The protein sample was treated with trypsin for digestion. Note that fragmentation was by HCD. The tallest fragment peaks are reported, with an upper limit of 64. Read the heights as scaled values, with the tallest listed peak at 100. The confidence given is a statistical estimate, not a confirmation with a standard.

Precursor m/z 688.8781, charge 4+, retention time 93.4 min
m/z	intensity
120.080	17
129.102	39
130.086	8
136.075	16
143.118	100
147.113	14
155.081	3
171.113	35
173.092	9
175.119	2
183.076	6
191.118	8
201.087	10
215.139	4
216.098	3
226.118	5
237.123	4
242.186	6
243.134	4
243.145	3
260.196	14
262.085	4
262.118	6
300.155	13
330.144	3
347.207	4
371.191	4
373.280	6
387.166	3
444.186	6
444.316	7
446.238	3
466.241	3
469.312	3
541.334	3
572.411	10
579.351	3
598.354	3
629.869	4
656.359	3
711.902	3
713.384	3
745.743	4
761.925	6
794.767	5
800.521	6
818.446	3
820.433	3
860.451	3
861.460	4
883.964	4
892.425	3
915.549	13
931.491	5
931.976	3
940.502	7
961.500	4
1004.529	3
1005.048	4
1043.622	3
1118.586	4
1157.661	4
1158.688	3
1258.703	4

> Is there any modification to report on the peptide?
No modifications to list.

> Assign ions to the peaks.
147.11 = y_1 +K, 260.20 = y_2 +L, 373.28 = y_3 +L, 444.32 = y_4 +A, 572.41 = y_5 +K, 800.52 = y_7 +LD, 915.55 = y_8 +D, 579.35 = y_10++ +NK, 629.87 = y_11++ +T, 761.93 = y_13++ +TY, 883.96 = y_15++ +ED, 940.50 = y_16++ +L, 745.74 = y_20+++, 794.77 = y_21+++ +F, 818.45 = y_22+++ +A, 861.46 = y_23+++ +E, 171.11 = b_2 +GL, 300.16 = b_3 +E, 371.19 = b_4 +A, 129.10 = y_1-H2O, 130.09 = y_1-NH3, 242.19 = y_2-H2O, 931.49 = y_16-H2O++, 143.12 = a_2, 173.09 = EA-CO internal, 183.08 = EA-H2O internal, 201.09 = EA internal, 215.14 = LE-CO internal, 216.10 = TN internal, 243.13 = LE internal, 243.15 = NK internal, 262.12 = FGG internal, 120.08 = Imm-F, 136.08 = Imm-Y

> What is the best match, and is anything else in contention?
GLEAFGGLKLEDTYTNKDLDKALLK [confident]

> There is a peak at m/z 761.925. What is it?
Peak m/z 761.925 -> y_13++: the last 13 residues (TYTNKDLDKALLK), charge 2+.

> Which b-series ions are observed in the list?
b2, b3 and b4.

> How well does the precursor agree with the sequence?
The theoretical value, m/z 688.8746, yields a relative error of +5.0 ppm.